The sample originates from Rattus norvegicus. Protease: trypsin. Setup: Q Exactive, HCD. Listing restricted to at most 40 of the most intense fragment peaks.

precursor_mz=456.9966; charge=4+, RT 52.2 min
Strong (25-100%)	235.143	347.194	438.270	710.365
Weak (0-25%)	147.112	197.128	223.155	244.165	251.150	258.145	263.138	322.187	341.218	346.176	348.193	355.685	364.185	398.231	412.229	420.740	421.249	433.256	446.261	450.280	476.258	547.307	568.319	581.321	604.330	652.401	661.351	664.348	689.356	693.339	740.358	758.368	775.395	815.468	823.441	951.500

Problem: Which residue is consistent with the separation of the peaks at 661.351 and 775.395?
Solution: A gap of 114.044 fits asparagine (N), residue mass 114.043.

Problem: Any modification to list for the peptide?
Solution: Nope.

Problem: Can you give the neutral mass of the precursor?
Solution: From (m/z − 1.00728) × 4 we get 1823.957 Da.

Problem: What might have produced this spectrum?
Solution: KAHLMEIQVNGGTVAEK, probability 99%

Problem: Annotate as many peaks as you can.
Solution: 147.112 -> y1; 223.155 -> int(HL-CO); 251.150 -> int(HL); 258.145 -> y2-H2O; 322.187 -> int(AHL); 341.218 -> int(IQV); 347.194 -> y3; 355.685 -> b6++; 412.229 -> b7++; 433.256 -> b4-NH3; 446.261 -> y4; 450.280 -> b4; 476.258 -> b8++; 547.307 -> y5; 581.321 -> b5; 604.330 -> y6; 661.351 -> y7; 693.339 -> b6-NH3; 710.365 -> b6; 758.368 -> y8-NH3; 775.395 -> y8; 823.441 -> b7; 951.500 -> b8

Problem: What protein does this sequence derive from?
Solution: Large ribosomal subunit protein uL3 (Rpl3, P21531), residues 177 to 193.

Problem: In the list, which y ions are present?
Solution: y1, y3, y4, y5, y6, y7 and y8.

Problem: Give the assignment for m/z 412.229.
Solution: Assignment for m/z 412.229: b7++, i.e. the first 7 residues (KAHLMEI), charge 2+.

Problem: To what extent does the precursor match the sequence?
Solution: Calc. m/z 456.9964, error +0.5 ppm.